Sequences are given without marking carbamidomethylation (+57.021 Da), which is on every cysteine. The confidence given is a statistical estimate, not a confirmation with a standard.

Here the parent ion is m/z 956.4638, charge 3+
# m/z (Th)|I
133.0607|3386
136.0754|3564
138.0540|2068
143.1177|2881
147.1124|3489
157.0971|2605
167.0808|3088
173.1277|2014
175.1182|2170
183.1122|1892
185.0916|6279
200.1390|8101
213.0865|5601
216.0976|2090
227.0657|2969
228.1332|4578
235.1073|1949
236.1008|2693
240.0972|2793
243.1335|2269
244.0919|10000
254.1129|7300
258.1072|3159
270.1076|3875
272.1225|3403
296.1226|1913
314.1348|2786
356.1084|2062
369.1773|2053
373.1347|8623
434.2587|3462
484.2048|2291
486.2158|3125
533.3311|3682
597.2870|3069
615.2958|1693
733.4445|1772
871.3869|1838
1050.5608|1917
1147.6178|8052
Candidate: DQELQQEATTSPSSFAPDTTSIVSSIK
Probability correct: 90%
Alternatives: none
PTMs: none
Formula: C121H195N31O49
Intensity explained: 49%
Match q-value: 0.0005
Measured neutral mass: 2866.370 Da
Stretches of unproven order: D1-Q2, Q5-E7, A8-A16, D18-T20, S21-I22, S24-I26
Annotation: 244.0919 -> b(2), 373.1347 -> b(3), 1147.6178 -> y(11), 254.1129 -> internal-SPS-H2O, 533.3311 -> y(5), 147.1124 -> y(1), 434.2587 -> y(4), 272.1225 -> internal-SPS, 486.2158 -> b(4), 227.0657 -> b(2)-NH3, 314.1348 -> internal-PDT, 216.0976 -> a(2), 356.1084 -> b(3)-NH3, 1050.5608 -> y(10), 296.1226 -> internal-PDT-H2O, 871.3869 -> b(7), 733.4445 -> y(7), 615.2958 -> internal-PDTTSI

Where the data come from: Proteolytic enzyme: trypsin. Precursor fragmentation: HCD.